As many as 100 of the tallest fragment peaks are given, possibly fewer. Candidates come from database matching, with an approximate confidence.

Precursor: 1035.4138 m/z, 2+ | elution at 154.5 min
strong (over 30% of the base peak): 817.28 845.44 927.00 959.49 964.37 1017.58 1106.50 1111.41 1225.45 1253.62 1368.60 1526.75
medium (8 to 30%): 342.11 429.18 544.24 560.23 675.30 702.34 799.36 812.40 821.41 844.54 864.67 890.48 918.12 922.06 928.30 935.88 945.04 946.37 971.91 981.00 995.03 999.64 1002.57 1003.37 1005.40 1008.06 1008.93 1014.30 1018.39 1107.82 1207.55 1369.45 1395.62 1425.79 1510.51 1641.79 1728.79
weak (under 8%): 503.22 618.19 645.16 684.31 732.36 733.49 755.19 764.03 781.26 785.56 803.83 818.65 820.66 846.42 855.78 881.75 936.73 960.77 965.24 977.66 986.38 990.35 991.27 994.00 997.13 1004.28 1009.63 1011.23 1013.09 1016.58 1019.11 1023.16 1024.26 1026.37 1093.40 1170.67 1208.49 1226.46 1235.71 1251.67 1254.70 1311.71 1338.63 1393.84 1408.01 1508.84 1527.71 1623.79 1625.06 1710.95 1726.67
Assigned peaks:
mz,ion
342.11,y2 +C(cam)Y
429.18,y3 +S
544.24,y4 +D
645.16,y5 +T
702.34,y6 +G
817.28,y7 +D
964.37,y8 +F
1111.41,y9 +M(ox)
1225.45,y10 +N
1338.63,y11 +L
1395.62,y12 +G
1510.51,y13 +D
1726.67,y15 +SE
560.23,b3 +(tmt)-NSE
675.30,b4 +D
732.36,b5 +G
845.44,b6 +L
959.49,b7 +N
1106.50,b8 +M(ox)
1253.62,b9 +F
1368.60,b10 +D
1425.79,b11 +G
1526.75,b12 +T
1641.79,b13 +D
1728.79,b14 +S
684.31,y6-H2O
799.36,y7-H2O
946.37,y8-H2O
1093.40,y9-H2O
1235.71,b9-H2O
1623.79,b13-H2O
846.42,b6 isotope
965.24,y8 isotope
1226.46,y10 isotope
1254.70,b9 isotope
1369.45,b10 isotope
1527.71,b12 isotope
Top candidate: (tmt)-NSEDGLNM(ox)FDGTDSC(cam)Y
ID confidence: confident, 99%
Close rivals: none
Elemental formula: C81[13C]4H125N20[15N]O35S2; Monoisotopic mass: 2068.8193 Da; Matched intensity: 56%; Bonds covered: 13 of 15; Source protein: 1,4-alpha-glucan branching enzyme (Gbe1, A0A0G2JTB2); Organism: Rattus norvegicus; Precursor neutral mass: 2068.813 Da; Specificity: one end was not made by the enzyme; Stretches of unproven order: S2-E3, C15-Y16

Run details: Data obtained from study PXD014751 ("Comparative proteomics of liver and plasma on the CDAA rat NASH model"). Sample source (organism): Rattus norvegicus. Recorded for this sample: strain: Han Wistar (RjHan:WI); time: 12 weeks on diet; diet: CDAA and CSAA animals mixed in one TMT plex. Enzyme used for proteolysis: trypsin. Tandem mass spectra were obtained on Orbitrap Fusion Lumos by means of CID fragmentation. Fragment m/z values are accurate only to about 0.5.